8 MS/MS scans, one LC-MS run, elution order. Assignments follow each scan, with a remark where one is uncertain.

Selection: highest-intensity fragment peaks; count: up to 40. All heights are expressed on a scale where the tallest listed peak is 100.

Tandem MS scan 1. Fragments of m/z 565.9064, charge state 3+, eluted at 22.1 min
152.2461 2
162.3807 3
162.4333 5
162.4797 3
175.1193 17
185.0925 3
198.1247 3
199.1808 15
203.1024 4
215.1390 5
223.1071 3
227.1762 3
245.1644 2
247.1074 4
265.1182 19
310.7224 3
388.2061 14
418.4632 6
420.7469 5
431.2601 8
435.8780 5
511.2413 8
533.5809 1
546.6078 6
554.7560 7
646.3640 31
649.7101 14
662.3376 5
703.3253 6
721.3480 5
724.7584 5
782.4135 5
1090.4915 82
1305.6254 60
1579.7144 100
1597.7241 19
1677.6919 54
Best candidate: EYS[+79.9663]KSMDESRLDR, toss-up, 60%; EY[+79.9663]SKSMDESRLDR, long shot, 35%
Localization is not certain.
Matched peaks under the best match: y1 at 175.1193, y5 at 646.3640, y6 2+ at 388.2061, y8 2+ at 511.2413, y9 2+ at 554.7560, y9-H2O at 1090.4915, y11-H3PO4 at 1305.6254, a2 at 265.1182

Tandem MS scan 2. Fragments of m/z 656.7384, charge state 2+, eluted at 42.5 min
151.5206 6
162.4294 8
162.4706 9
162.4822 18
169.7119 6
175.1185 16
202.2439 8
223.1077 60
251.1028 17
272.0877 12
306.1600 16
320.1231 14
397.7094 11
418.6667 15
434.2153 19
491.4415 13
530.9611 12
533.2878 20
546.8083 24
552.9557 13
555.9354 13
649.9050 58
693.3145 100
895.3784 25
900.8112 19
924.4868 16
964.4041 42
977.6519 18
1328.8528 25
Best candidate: SYS[+79.9663]SDC[+57.0215]VQMR, near certain, 98%
Chemical formula: C48H78N15O22PS2
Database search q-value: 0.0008
Matched peaks: y1 at 175.1185, y2 at 306.1600, y3 at 434.2153, y4 at 533.2878, y5 at 693.3145, y7 at 895.3784, b2 at 251.1028, y8-H3PO4 at 964.4041, b3-H3PO4 at 320.1231, a2 at 223.1077

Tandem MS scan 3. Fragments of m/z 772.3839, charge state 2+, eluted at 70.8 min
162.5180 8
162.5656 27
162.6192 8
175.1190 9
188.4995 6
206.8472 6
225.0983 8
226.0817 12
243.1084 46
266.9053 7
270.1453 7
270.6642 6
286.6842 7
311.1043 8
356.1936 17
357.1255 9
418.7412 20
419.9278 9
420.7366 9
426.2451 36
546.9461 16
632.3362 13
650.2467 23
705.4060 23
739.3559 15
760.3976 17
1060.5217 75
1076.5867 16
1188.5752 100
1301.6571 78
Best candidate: NQIQNWQTQLDR, near certain, 99%
Chemical formula: C65H102N22O22
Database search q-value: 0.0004
Matched peaks: y1 at 175.1190, y5 at 632.3362, y6 at 760.3976, y8 at 1060.5217, y9 at 1188.5752, y10 at 1301.6571, b2 at 243.1084, b3 at 356.1936, b2-H2O at 225.0983, b2-NH3 at 226.0817

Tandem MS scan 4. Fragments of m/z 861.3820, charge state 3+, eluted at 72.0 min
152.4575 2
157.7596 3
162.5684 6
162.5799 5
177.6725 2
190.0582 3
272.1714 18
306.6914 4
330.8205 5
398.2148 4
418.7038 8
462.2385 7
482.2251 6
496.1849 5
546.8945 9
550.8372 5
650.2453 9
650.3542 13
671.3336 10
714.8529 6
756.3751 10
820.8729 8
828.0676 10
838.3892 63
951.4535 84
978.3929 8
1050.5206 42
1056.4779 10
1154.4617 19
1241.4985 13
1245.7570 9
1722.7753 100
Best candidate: ARTDHGAEIVYQSPDISMDGS[+79.9663]PR, very likely, 90%
Chemical formula: C104H165N32O41PS
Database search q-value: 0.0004
Matched peaks: y2 at 272.1714, y4 at 496.1849, y10 at 1154.4617, y11 at 1241.4985, b8 at 838.3892, b9 at 951.4535, b10 at 1050.5206, b12 2+ at 671.3336, b13 2+ at 714.8529, b15 2+ at 820.8729, y4-H3PO4 at 398.2148, y10-H3PO4 at 1056.4779

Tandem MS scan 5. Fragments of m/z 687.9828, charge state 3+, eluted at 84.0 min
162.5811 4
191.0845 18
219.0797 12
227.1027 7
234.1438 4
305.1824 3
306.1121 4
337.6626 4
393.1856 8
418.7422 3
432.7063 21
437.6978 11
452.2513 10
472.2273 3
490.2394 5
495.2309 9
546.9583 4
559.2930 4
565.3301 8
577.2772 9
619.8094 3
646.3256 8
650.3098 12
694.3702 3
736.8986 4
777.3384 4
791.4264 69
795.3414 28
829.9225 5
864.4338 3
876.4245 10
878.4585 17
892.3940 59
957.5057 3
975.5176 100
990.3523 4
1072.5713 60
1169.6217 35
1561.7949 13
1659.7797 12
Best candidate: SMSPHSVS[+79.9663]PPPSPEIFASK, very likely, 85%; SMSPHS[+79.9663]VSPPPSPEIFASK, long shot, 15%
Localization is not certain.
Chemical formula: C88H137N22O31PS
Matched peaks under the best match: y2 at 234.1438, y3 at 305.1824, y4 at 452.2513, y5 at 565.3301, y6 at 694.3702, y7 at 791.4264, y8 at 878.4585, y9 at 975.5176, y10 at 1072.5713, y11 at 1169.6217, y15 at 1659.7797, b2 at 219.0797, b3 at 306.1121, y9-H2O at 957.5057, y15-H3PO4 at 1561.7949, y16-H3PO4 2+ at 829.9225, b8-H3PO4 at 795.3414, b9-H3PO4 at 892.3940, b10-H3PO4 2+ at 495.2309, a2 at 191.0845, internal PE at 227.1027

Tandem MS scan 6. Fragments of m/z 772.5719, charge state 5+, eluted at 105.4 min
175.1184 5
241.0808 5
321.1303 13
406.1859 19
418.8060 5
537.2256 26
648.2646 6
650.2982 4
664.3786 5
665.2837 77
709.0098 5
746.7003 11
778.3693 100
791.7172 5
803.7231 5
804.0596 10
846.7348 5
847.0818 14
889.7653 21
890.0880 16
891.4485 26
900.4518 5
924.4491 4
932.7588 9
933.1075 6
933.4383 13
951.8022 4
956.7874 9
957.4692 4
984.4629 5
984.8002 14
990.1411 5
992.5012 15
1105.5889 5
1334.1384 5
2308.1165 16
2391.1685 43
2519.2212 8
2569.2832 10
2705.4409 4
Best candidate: YDKPPLRPHLYPQHS[+79.9663]VDLATEEEATLIQMC[+57.0215]AR, toss-up, 45%; YDKPPLRPHLYPQHS[+79.9663]VDLATEEEATIIQMC[+57.0215]AR, long shot, 25%; YDKPPLRPHLY[+79.9663]PQHSVDLATEEEATLIQMC[+57.0215]AR, long shot, 10%; YDKPPLRPHLYPQHSVDLAT[+79.9663]EEEATLIQMC[+57.0215]AR, long shot, 5%
Matched peaks under the best match: y1 at 175.1184, y3 at 406.1859, y4 at 537.2256, y5 at 665.2837, y6 at 778.3693, y7 at 891.4485, y8 at 992.5012, b19 at 2308.1165, b20 3+ at 803.7231, b21 3+ at 846.7348, b22 2+ at 1334.1384, b22 3+ at 889.7653, b23 3+ at 932.7588, b25 3+ at 990.1411, y5-NH3 at 648.2646, b19-H3PO4 2+ at 1105.5889, b20-H2O at 2391.1685, b22-H3PO4 at 2569.2832, b20 3+ isotope at 804.0596

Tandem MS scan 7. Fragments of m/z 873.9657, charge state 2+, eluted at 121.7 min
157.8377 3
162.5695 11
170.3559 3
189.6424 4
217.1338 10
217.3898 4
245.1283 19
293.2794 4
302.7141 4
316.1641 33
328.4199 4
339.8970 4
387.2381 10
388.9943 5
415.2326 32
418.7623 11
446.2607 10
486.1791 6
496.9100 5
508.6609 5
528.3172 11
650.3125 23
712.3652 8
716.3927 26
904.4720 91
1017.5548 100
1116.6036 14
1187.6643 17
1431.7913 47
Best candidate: DSIPFAVIGSNTVVEAK, very likely, 90%
Chemical formula: C78H127N19O26
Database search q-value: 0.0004
Matched peaks: y4 at 446.2607, y9 at 904.4720, y10 at 1017.5548, y12 at 1187.6643, y14 at 1431.7913, y14 2+ at 716.3927, b7-H2O at 712.3652, internal PF-CO at 217.1338, internal PF at 245.1283, internal PFA at 316.1641, internal PFAV at 415.2326, internal PFAVI at 528.3172

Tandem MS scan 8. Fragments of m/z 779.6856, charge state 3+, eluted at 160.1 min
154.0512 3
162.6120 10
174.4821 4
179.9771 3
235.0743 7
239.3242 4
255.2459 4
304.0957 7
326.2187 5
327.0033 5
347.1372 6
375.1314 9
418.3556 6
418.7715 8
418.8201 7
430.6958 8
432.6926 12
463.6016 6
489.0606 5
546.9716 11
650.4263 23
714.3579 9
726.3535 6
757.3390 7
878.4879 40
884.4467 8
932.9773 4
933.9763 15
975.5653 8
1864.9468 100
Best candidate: SM[+15.9949]S[+79.9663]APGSLLMDSWPFRPSFK, likely, 75%; S[+79.9663]M[+15.9949]SAPGSLLMDSWPFRPSFK, long shot, 15%
Localization is not certain.
Matched peaks under the best match: y7 at 878.4879, y15 2+ at 884.4467, y16 at 1864.9468, y16 2+ at 932.9773, b2 at 235.0743, b3-H3PO4 at 304.0957, b4-H3PO4 at 375.1314

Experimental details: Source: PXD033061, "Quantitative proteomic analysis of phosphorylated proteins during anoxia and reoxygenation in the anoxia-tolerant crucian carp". The material is from Carassius carassius. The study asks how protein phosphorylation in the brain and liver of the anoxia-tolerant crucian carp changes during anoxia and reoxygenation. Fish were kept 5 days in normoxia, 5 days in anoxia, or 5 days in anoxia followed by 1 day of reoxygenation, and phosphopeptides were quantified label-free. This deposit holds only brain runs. Brain tissue lysed, acetone-precipitated, reduced, alkylated and trypsin-digested; phosphopeptides enriched on TiO2; nano-LC C18 50 cm, 180 min gradient; Q Exactive data-dependent top-10 HCD, label-free quantitation. Conditions of this sample: material: brain; extract: phosphopeptides (TiO2 enrichment). Peptides were generated by digestion with trypsin. Acquisition instrument: Q Exactive.